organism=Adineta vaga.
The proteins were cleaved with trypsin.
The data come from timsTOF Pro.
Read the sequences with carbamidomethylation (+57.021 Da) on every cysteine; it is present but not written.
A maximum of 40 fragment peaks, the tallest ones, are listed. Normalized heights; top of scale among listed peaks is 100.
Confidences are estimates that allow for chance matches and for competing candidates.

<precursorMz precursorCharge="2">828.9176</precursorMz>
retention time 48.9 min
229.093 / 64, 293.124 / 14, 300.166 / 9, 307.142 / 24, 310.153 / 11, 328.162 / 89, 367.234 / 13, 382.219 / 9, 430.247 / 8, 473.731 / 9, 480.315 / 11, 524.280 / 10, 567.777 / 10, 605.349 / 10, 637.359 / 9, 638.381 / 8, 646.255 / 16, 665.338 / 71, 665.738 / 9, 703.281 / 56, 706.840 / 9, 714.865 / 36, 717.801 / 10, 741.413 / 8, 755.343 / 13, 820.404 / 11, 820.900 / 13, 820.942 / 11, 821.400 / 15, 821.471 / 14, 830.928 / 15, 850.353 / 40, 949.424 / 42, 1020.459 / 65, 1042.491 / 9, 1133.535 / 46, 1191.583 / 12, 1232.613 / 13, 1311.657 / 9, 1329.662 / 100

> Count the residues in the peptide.
Its length is 15 residues.

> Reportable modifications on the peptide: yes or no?
No, none.

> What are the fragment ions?
y12	1329.662
b3	328.162
y12 2+	665.338
y9	1020.459
b2	229.093
y6	703.281
y10	1133.535
y8	949.424
y7	850.353
y13 2+	714.865
y2	307.142
y5	646.255
parent-NH3 2+ 2nd isotope	821.400
y11	1232.613
parent-NH3 2+ isotope	820.900
parent-NH3 2+	820.404
b3-H2O	310.153
internal-PVIAV	480.315
b5	524.280
b6	637.359
y12-H2O	1311.657
a3	300.166

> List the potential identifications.
NNVPVIAVFGHSDCK, almost certain

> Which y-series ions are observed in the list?
y2, y5, y6, y7, y8, y9, y10, y11, y12 and y13.

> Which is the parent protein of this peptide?
Carbonic anhydrase (D4NWE5), residues 103 to 117; it is shared, with other genes numbering 1.

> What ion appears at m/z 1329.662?
Ion: y12. m/z: 1329.662. Corresponds to the last 12 residues (PVIAVFGHSDCK), charge 1+.